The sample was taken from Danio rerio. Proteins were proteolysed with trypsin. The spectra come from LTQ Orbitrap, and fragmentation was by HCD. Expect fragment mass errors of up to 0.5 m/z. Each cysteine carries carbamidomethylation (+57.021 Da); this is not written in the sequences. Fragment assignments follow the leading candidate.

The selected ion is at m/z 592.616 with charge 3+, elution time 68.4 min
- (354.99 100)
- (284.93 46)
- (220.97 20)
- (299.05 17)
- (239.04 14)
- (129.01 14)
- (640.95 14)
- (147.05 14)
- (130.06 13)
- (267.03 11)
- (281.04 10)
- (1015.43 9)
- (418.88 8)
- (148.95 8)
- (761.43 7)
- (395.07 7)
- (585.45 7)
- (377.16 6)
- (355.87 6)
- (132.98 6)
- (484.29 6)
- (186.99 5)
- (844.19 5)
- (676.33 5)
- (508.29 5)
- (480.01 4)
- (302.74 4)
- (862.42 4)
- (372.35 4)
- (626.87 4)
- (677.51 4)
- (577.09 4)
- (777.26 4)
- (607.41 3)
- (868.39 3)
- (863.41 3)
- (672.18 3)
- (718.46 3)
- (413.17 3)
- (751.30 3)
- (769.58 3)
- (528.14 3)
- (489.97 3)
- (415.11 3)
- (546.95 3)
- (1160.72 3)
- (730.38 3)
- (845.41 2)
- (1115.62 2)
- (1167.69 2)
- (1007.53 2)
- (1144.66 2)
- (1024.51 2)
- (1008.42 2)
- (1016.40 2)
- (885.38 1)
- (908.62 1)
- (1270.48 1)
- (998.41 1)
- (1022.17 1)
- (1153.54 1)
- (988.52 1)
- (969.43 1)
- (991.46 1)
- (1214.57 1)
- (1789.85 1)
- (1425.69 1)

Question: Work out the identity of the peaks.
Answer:
y1: 147.05
y6: 761.43
y8: 1007.53
y13 3+: 546.95
b2: 267.03
b3: 395.07
b7: 868.39
b8: 1015.43
b10 2+: 640.95
b11 2+: 676.33
y1-H2O: 129.01
b3-H2O: 377.16
b6-H2O: 751.30
a2: 239.04
b8 M+1: 1016.40

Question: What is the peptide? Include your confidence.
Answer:
  HEQLTCVFHQAFMK [confident, 99%]

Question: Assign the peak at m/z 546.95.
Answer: For m/z 546.95, the assignment is y13 3+: the last 13 residues (EQLTCVFHQAFMK), charge 3+.

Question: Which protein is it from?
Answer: Integrin alpha-4 isoform X1 (itga4, A0AC58GHP5), residues 541 to 554.

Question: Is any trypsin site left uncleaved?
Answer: Zero.